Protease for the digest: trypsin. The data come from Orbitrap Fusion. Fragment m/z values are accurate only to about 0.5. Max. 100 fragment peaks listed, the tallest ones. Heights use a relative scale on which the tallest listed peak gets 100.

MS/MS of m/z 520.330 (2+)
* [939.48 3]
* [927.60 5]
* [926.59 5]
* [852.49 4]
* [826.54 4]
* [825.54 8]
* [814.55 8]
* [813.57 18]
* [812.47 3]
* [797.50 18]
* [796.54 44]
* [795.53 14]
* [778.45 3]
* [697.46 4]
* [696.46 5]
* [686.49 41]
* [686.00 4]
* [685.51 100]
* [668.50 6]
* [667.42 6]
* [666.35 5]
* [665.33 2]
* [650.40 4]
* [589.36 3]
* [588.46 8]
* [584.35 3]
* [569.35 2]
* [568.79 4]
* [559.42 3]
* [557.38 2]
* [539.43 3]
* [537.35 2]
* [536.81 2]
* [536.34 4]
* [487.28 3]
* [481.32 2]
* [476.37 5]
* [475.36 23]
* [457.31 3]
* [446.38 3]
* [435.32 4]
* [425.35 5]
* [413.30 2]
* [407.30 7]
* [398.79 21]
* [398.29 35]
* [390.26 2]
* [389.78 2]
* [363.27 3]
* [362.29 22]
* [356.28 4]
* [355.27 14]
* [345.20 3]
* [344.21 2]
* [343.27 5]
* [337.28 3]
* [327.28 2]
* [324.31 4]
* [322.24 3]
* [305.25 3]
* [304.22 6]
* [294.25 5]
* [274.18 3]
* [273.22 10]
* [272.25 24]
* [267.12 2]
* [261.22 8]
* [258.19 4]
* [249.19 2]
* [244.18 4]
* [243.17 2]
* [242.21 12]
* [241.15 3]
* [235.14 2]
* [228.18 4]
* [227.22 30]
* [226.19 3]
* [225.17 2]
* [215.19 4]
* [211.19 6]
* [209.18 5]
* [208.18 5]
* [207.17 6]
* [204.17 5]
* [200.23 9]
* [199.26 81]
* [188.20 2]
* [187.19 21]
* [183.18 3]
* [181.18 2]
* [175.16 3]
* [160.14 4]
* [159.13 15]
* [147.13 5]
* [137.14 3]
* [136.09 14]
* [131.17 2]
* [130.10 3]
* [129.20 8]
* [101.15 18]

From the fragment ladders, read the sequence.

The precursor ion (m/z 520.330, charge 2+) has a neutral mass of 1038.645 Da.

y series, C-terminal end first, starting from the mass of water plus a proton (19.018):
y1 147.13: +128.11 = K/Q
y2 261.22: +114.09 = N
y3 362.29: +101.07 = T
y4 475.36: +113.07 = L/I
y5 588.46: +113.10 = L/I
y6 685.51: +97.05 = P
y7 813.57: +128.06 = K/Q
y8 926.59: +113.02 = L/I
Remainder from the last y ion to MH+: 113.06 = L/I

The b ladder begins at 1.007 (a proton) and is read from the N-terminus:
b2 227.22: +226.21 = a gap that fits E + P, or L/I + L/I (order open)
b3 355.27: +128.05 = K/Q

The peptide matched here is IIQPILTNK; its mass is calculated as 1038.644 Da. These steps cannot tell L from I or K from Q.

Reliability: almost certain
Ion assignments: 129.20 y1-H2O | 147.13 y1 | 199.26 a2 | 209.18 b2-H2O | 227.22 b2 | 244.18 y2-NH3 | 261.22 y2 | 327.28 a3 | 337.28 b3-H2O | 345.20 y3-NH3 | 355.27 b3 | 356.28 b3 iso1 | 362.29 y3 | 363.27 y3 iso1 | 398.29 y7-H2O(2+) | 435.32 b4-NH3 | 457.31 y4-H2O | 475.36 y4 | 476.37 y4 iso1 | 588.46 y5 | 589.36 y5 iso1 | 685.51 y6 | 795.53 y7-H2O | 796.54 y7-NH3 | 797.50 y7-NH3 iso1 | 813.57 y7 | 814.55 y7 iso1 | 926.59 y8